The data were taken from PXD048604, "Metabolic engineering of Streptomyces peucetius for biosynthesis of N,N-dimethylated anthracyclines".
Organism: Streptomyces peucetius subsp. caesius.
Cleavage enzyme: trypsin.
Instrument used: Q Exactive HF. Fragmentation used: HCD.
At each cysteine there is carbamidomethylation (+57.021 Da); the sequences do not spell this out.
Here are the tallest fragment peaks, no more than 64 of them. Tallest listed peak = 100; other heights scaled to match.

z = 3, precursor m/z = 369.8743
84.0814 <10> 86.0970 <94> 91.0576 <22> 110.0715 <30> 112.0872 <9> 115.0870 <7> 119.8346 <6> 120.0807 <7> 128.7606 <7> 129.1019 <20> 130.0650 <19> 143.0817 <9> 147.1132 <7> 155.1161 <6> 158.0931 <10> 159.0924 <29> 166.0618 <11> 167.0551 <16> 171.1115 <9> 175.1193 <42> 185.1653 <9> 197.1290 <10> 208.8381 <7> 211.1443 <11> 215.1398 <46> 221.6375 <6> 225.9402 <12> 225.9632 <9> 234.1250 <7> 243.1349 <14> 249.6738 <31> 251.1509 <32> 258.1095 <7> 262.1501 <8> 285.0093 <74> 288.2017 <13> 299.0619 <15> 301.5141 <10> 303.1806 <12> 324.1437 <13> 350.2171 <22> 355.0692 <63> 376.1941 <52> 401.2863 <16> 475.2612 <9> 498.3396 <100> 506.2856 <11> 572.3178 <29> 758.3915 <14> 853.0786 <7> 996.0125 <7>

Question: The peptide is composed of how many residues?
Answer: Peptide length = 9 residues.

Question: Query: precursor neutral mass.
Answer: (m/z − 1.00728) × 3 = 1106.601 Da.

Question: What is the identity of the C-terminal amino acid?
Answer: Arginine, R.

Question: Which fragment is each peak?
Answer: y(1) +R = 175.12 | y(2) +S = 262.15 | y(3) +N = 376.19 | y(4) +V = 475.26 | y(5) +P = 572.32 | y(6) +W = 758.39 | b(3) +VLH = 350.22 | y(1)-NH3 = 158.09 | a(2) = 185.17 | Imm-L/I = 86.10 | Imm-H = 110.07 | Imm-R-NH3 = 112.09 | Imm-W = 159.09

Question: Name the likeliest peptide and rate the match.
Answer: VLHWPVNSR
Estimated probability: 0.99

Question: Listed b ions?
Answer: b3.

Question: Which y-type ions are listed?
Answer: y1, y2, y3, y4, y5 and y6.